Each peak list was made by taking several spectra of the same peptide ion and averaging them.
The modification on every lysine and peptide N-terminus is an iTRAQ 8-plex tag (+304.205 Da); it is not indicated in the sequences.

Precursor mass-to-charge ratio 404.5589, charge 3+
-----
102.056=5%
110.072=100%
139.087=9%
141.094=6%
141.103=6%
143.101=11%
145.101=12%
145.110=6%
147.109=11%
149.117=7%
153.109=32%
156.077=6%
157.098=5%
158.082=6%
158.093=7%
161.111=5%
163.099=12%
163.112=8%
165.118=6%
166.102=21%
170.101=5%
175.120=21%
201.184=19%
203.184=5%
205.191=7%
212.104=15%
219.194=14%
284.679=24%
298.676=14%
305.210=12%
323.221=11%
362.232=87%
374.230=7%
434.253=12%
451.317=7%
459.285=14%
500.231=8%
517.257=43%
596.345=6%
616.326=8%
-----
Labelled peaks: 175.120 y_1 | 517.257 y_4 | 616.326 y_5 | 362.232 b_1 | 459.285 b_2 | 596.345 b_3 | 298.676 b_3++ | 158.093 y_1-NH3 | 500.231 y_4-NH3 | 212.104 int PN | 110.072 imm H | 305.210 whole tag
Putative peptide: GPHVPNMR
Estimated confidence: secure, 99%
Close rivals: -
Modified residues: only the fixed ones
Formula: C45[13C]7H86N17[15N]O13S
Calculated mass: 1210.6548 Da
Share of listed intensity explained: 54%
Cleavages seen: 5 of 7
Protein's organism: Escherichia coli

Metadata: The sample was taken from Escherichia coli. Fragment ions were generated by HCD.